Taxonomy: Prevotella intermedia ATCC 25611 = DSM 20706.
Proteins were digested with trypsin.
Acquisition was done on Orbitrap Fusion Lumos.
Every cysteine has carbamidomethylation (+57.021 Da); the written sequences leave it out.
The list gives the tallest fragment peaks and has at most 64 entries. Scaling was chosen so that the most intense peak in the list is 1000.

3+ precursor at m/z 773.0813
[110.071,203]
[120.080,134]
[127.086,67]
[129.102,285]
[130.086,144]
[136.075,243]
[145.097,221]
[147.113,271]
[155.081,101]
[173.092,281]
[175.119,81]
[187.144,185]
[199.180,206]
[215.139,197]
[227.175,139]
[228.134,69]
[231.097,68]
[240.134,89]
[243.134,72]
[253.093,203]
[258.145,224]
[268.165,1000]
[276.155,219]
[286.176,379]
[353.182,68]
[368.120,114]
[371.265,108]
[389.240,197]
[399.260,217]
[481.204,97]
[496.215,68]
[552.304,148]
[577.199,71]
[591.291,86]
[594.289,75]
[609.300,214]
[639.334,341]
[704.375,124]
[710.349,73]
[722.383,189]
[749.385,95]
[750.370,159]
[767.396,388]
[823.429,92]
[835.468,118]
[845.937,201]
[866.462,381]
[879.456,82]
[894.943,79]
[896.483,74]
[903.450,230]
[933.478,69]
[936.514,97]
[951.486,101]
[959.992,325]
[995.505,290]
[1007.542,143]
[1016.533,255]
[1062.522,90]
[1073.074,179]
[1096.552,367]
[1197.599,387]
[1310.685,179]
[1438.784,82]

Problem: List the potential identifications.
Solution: ATLLIDHDKLTTEVQSYLEK, probability 0.99

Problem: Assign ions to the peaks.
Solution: 147.113 is y1, 276.155 is y2, 389.240 is y3, 552.304 is y4, 639.334 is y5, 767.396 is y6, 866.462 is y7, 995.505 is y8, 1096.552 is y9, 1197.599 is y10, 1310.685 is y11, 1438.784 is y12, 845.937 is y14^2, 903.450 is y15^2, 959.992 is y16^2, 1016.533 is y17^2, 1073.074 is y18^2, 173.092 is b2, 286.176 is b3, 399.260 is b4, 879.456 is b8, 1007.542 is b9, 129.102 is y1-18, 130.086 is y1-17, 258.145 is y2-18, 749.385 is y6-18, 750.370 is y6-17, 894.943 is y15-17^2, 951.486 is y16-17^2, 155.081 is b2-18, 268.165 is b3-18, 145.097 is a2, 371.265 is a4, 187.144 is int TL-28, 199.180 is int LL-28, 215.139 is int TL, 227.175 is int LL, 228.134 is int VQ, 231.097 is int TE, 243.134 is int LE, 253.093 is int DH, 368.120 is int DHD, 481.204 is int IDHD, 496.215 is int DHDK, 110.071 is imm. H, 136.075 is imm. Y

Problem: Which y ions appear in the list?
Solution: y1, y2, y3, y4, y5, y6, y7, y8, y9, y10, y11, y12, y14, y15, y16, y17 and y18.